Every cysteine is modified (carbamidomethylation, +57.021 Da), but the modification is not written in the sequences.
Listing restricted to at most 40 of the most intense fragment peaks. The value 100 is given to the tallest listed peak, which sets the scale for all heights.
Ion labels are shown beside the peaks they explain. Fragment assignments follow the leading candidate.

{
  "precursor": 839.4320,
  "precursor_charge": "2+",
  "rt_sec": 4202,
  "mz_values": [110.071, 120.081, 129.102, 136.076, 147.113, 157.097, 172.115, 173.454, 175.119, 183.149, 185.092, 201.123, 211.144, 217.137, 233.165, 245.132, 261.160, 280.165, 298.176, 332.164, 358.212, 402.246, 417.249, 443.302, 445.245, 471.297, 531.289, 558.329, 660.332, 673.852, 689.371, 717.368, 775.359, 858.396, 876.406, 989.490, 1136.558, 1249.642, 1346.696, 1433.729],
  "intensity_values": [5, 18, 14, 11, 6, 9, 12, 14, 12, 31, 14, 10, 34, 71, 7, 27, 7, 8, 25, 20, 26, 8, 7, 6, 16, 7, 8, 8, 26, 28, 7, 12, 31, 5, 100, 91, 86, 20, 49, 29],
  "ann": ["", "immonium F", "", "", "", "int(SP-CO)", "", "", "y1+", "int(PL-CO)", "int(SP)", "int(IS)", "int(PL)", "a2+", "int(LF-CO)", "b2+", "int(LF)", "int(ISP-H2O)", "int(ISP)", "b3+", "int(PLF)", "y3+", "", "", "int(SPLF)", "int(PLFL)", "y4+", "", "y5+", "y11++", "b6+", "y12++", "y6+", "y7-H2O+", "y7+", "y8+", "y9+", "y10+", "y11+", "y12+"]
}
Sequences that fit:
#1 MISPLFLTDEENIR (99%)
Formula: C74H120N18O24S
Theoretical neutral mass: 1676.8444 Da
Error: +3.0 ppm
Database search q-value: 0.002
Taxon: Sulfurospirillum multivorans
Precursor neutral mass: 1676.849 Da
Order taken from the database: M1-I2, N12-I13

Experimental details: Organisms in this study: Sulfurospirillum multivorans and Sulfurospirillum cavolei NBRC 109482. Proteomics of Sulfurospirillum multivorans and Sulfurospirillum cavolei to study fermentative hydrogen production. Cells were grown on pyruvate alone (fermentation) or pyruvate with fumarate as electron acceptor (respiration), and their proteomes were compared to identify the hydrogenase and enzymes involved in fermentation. Sample conditions: material: cells; extract: crude extract, short SDS gel cleanup. Proteolysis: trypsin. Fragmentation was carried out by HCD, with Orbitrap Fusion as the instrument.